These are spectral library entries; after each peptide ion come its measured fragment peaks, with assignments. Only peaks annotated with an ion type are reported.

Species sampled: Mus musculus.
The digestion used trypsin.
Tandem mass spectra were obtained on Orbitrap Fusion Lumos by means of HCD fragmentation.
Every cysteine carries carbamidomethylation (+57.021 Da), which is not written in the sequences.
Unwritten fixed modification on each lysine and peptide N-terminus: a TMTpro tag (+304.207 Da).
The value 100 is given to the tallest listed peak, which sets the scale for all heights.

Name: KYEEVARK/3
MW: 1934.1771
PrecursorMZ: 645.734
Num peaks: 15
305.215 100 intact tag
389.267 56 y4(2+)
451.321 72 y1
453.789 48 y5(2+)
629.372 16 b5(2+)
640.059 78 prec-17(3+)
737.518 27 b1
742.939 33 b7(2+)
743.444 36 b7(2+)+i
777.527 15 y4
906.571 19 y5
1029.620 26 b3
1035.615 16 y6
1158.667 22 b4
1198.681 34 y7
Conf.: 0.99

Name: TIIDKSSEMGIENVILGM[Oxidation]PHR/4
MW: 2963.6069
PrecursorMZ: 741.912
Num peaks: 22
110.071 29 imm H
175.119 25 y1
305.215 32 intact tag
406.260 13 b1
409.232 29 y3
519.345 18 b2
549.290 28 y5-64
590.385 21 b5(2+)
613.289 46 y5
633.900 30 b6(2+)
662.375 43 y6-64
726.368 21 y6
747.454 16 b4
775.459 46 y7-64
807.458 46 b9(2+)
835.967 100 b10(2+)
839.458 43 y7
892.514 32 b11(2+)
957.029 26 b12(2+)
988.574 17 y9-64
1014.059 21 b13(2+)
1117.619 23 y10-64
Conf.: 0.99

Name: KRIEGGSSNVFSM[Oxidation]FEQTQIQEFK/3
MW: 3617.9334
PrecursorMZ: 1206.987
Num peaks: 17
305.215 24 intact tag
451.319 100 y1
598.389 77 y2
712.430 32 b8(2+)
727.433 63 y3
769.449 59 b9(2+)
769.952 64 b9(2+)+i
818.983 29 b10(2+)
838.459 31 y4-17
855.491 67 y4
892.517 30 b11(2+)
936.034 44 b12(2+)
968.569 55 y5
1096.629 34 y6
1185.657 23 prec-64(3+)
1197.680 33 y7
1211.641 30 b16(2+)
Conf.: 0.99